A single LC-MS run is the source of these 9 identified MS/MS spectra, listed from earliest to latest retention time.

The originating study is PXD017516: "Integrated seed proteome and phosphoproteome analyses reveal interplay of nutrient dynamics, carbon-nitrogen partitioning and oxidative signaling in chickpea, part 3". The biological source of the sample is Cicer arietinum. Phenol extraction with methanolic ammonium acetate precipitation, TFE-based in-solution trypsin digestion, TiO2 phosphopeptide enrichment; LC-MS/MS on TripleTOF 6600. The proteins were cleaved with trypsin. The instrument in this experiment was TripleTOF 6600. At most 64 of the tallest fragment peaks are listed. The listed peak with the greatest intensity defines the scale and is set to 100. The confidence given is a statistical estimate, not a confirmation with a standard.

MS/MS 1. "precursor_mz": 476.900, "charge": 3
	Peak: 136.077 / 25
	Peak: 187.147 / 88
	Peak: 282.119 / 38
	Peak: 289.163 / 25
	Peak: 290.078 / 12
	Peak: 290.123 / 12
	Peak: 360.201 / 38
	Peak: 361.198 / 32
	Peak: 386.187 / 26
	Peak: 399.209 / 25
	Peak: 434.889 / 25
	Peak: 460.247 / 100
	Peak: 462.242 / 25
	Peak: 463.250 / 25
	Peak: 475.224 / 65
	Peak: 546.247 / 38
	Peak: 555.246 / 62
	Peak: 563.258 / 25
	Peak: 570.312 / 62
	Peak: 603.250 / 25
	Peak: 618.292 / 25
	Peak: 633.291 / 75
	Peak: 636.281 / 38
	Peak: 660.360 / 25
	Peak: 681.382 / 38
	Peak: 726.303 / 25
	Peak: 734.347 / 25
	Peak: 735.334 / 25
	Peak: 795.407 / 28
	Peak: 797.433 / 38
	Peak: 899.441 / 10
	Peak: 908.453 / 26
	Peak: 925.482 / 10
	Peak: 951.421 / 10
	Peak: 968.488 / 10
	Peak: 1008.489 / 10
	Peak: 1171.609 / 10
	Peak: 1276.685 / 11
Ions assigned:
460.247,y4
660.360,y6
797.433,y7
399.209,y7++
925.482,y8
463.250,y8++
570.312,y10++
290.078,b2
563.258,b10++
908.453,y8-NH3
951.421,b8-H2O
Putative peptide: EC(cam)TIQHSIVGER
Posterior probability: 90%

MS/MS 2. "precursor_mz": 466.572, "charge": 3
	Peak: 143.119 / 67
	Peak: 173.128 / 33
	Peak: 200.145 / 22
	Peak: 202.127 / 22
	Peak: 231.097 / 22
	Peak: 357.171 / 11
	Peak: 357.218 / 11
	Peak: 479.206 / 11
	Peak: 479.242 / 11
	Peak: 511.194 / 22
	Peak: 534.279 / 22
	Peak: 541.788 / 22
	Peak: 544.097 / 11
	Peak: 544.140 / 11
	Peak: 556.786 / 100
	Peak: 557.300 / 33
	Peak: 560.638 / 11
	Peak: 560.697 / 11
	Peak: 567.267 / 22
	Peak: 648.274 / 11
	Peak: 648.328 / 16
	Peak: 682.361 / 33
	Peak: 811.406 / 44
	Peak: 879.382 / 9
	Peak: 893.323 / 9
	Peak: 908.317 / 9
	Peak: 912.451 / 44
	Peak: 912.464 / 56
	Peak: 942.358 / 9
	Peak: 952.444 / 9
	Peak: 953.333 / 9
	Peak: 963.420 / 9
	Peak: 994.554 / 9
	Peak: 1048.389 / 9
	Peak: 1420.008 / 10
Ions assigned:
682.361,y6
811.406,y7
912.451,y8
556.786,y10++
Putative peptide: DGISLTENVHNAK
Posterior probability: 90%

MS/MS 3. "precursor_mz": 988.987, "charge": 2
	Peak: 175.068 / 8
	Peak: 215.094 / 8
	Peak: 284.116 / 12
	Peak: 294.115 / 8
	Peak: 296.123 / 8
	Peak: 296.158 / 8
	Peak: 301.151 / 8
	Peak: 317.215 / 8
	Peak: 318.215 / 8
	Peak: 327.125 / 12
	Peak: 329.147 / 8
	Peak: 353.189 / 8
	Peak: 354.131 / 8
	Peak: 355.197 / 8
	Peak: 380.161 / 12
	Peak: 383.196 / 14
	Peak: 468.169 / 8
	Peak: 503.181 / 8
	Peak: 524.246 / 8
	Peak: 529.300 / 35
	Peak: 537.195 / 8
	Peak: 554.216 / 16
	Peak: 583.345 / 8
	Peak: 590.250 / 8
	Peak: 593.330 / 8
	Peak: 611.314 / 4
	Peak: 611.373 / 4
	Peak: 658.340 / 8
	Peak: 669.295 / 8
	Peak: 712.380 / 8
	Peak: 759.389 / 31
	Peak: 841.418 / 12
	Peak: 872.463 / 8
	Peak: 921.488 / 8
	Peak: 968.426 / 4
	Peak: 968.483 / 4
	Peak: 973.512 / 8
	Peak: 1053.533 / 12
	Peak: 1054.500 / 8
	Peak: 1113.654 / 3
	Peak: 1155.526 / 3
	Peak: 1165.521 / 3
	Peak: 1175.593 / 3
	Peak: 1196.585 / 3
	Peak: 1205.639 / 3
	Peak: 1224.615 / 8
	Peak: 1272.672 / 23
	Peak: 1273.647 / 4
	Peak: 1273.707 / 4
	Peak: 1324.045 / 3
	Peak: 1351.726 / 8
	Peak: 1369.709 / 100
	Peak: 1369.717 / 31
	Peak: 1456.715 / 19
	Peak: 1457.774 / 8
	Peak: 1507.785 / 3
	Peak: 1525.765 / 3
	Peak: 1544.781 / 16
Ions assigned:
317.215,y3
529.300,y5
658.340,y6
759.389,y7
872.463,y8
973.512,y9
1175.593,y11
1272.672,y12
1369.717,y13
1351.726,y13-H2O
1525.765,y15-H2O
329.147,b4-H2O
590.250,b7-H2O
296.158,internal PPT
Putative peptide: ATSSSSSPPTTTITEPDGIK
Posterior probability: 90%

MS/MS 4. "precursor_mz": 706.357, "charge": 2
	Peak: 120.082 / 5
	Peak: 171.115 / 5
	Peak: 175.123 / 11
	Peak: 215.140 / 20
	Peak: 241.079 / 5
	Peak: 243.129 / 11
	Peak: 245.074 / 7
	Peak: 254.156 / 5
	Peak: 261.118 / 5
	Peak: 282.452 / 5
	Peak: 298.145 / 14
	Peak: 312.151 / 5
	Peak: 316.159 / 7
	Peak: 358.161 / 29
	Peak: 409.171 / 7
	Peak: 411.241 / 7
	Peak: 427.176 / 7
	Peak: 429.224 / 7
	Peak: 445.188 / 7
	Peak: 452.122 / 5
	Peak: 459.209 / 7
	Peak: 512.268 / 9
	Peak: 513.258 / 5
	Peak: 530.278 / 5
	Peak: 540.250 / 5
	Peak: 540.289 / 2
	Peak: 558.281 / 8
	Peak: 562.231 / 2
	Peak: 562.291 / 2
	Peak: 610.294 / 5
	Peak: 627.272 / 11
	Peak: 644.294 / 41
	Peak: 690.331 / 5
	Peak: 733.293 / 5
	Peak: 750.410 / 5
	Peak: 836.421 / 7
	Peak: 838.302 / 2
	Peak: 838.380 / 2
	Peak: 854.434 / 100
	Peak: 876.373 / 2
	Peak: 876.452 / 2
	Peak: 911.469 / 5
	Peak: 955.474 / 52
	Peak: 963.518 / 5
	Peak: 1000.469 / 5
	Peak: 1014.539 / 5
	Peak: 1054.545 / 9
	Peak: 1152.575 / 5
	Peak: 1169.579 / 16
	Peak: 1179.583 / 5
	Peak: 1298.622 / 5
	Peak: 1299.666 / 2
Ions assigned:
854.434,y8
1054.545,y10
1169.579,y11
1298.622,y12
243.129,b2
358.161,b3
445.188,b4
558.281,b5
836.421,y8-H2O
1152.575,y11-NH3
427.176,b4-H2O
215.140,a2
530.278,a5
Putative peptide: IEDSLVEHSPSAK
Posterior probability: 90%

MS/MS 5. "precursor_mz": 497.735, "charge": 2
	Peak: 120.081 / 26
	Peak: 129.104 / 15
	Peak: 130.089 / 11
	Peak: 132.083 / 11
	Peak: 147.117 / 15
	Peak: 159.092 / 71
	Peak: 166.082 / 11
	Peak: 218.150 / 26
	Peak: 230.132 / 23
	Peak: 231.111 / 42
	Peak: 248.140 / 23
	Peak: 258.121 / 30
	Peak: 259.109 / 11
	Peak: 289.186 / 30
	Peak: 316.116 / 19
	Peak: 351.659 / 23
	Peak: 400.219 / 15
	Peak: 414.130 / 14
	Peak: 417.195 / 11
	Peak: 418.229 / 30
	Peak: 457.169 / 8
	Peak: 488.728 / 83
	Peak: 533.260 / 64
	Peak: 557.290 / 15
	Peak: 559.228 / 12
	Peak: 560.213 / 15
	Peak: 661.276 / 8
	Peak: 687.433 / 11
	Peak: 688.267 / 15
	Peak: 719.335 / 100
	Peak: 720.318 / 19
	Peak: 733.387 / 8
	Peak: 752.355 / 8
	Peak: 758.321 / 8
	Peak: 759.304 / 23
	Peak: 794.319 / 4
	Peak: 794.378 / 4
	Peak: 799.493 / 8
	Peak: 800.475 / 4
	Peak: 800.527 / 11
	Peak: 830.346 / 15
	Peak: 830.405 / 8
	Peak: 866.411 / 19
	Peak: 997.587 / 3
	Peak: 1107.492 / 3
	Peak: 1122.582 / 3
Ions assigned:
218.150,y2
289.186,y3
418.229,y4
533.260,y5
719.335,y6
866.411,y7
129.104,y1-H2O
400.219,y4-H2O
351.659,y6-NH3++
258.121,b2-H2O
259.109,b2-NH3
559.228,b4-H2O
560.213,b4-NH3
688.267,b5-H2O
759.304,b6-H2O
830.346,b7-H2O
248.140,a2
488.728,p-H2O++
316.116,internal DEA
120.081,imm(F)
159.092,imm(W)
Putative peptide: QFWDEAAK
Posterior probability: 99%

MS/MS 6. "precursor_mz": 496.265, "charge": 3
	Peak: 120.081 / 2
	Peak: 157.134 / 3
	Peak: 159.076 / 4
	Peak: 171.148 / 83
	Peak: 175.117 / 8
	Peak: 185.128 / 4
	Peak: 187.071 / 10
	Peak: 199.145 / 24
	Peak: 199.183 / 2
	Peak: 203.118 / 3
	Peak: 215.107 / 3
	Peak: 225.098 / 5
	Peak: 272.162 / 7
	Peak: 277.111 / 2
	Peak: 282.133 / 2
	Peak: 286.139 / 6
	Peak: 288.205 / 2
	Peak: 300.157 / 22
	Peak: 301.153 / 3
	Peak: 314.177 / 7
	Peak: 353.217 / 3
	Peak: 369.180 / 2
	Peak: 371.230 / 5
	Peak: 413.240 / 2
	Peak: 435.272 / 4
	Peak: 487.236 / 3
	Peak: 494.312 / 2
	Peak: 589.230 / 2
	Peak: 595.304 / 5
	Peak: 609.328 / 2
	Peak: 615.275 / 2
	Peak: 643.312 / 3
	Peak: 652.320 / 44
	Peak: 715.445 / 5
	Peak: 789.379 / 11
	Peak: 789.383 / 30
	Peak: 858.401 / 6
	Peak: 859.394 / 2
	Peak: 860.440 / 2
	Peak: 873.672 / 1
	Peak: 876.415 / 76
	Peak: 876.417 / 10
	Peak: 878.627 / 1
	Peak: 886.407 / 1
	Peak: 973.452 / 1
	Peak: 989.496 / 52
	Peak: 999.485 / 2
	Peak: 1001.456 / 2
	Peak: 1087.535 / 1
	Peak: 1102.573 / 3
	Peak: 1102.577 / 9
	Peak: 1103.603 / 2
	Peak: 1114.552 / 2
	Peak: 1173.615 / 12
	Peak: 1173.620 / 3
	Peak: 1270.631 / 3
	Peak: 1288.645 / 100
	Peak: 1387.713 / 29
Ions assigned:
175.117,y1
288.205,y2
435.272,y3
595.304,y4
652.320,y5
789.383,y6
876.415,y7
989.496,y8
1102.577,y9
1173.620,y10
1288.645,y11
1387.713,y12
199.145,b2
314.177,b3
858.401,y7-H2O
859.394,y7-NH3
1270.631,y11-H2O
171.148,a2
157.134,internal AI-CO
159.076,internal DA-CO
185.128,internal AI
187.071,internal DA
225.098,internal SH
286.139,internal VDA
300.157,internal DAI
413.240,internal DAII
120.081,imm(F)
Putative peptide: VVDAIISHGC(cam)FLR
Posterior probability: 99%

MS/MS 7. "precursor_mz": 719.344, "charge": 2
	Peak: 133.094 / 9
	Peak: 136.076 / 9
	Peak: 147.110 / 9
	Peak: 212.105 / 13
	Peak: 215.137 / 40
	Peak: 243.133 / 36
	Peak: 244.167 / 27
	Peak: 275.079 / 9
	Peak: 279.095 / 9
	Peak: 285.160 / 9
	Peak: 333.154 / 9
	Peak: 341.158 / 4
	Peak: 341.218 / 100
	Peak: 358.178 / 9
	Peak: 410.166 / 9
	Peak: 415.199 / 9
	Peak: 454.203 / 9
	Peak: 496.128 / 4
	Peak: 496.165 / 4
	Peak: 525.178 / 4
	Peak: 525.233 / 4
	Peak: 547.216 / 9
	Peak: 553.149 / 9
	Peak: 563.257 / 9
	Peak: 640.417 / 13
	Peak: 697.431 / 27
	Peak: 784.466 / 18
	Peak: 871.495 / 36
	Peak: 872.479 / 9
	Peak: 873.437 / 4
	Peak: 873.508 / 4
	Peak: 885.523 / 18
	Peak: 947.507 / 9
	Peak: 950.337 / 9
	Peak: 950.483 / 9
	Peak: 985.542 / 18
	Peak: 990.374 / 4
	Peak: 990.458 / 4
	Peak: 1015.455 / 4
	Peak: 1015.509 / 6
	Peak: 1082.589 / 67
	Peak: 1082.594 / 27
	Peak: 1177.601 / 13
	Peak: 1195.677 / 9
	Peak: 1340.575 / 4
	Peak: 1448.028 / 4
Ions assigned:
147.110,y1
244.167,y2
341.218,y3
885.523,y8
279.095,b2
136.076,imm(Y)
Putative peptide: YDNC(cam)FNLGIPPK
Posterior probability: 90%

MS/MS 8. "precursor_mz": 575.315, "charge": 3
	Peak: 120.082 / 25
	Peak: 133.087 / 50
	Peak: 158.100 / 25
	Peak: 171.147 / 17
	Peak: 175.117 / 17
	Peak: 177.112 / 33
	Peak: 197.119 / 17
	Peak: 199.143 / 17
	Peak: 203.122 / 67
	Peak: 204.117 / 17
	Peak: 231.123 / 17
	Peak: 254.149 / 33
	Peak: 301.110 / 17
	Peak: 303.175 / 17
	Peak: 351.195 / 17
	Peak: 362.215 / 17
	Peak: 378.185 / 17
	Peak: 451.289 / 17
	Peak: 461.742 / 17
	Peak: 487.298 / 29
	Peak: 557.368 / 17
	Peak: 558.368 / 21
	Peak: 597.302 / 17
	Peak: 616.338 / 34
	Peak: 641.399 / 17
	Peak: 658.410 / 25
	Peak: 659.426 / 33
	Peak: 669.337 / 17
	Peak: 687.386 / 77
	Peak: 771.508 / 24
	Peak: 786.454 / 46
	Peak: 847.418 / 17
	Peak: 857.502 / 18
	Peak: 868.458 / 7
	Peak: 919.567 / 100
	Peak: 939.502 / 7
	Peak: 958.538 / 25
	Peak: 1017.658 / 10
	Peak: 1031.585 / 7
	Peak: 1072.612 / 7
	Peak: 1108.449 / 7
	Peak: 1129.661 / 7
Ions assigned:
175.117,y1
303.175,y2
487.298,y4
616.338,y5
687.386,y6
786.454,y7
958.538,y9
199.143,b2
171.147,a2
Putative peptide: VVGQDPAVTAVAEAIQR
Posterior probability: 99%

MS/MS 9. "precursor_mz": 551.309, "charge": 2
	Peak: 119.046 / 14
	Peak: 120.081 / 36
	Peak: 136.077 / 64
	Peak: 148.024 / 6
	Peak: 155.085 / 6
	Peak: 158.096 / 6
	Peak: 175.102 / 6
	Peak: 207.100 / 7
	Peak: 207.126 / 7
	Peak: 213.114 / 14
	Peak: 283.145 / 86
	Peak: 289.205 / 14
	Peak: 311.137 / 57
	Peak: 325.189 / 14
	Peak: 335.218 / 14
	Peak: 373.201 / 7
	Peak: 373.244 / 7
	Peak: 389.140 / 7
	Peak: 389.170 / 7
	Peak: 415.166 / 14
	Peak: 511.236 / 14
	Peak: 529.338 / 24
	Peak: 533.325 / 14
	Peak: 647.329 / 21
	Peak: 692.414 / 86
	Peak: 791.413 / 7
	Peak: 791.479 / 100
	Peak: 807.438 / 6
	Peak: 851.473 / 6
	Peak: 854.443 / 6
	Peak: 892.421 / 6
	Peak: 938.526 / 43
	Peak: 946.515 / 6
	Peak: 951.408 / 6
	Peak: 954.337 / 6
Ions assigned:
529.338,y4
692.414,y5
791.479,y6
311.137,b2
283.145,a2
120.081,imm(F)
136.077,imm(Y)
Putative peptide: YFVYQLLR
Posterior probability: 90%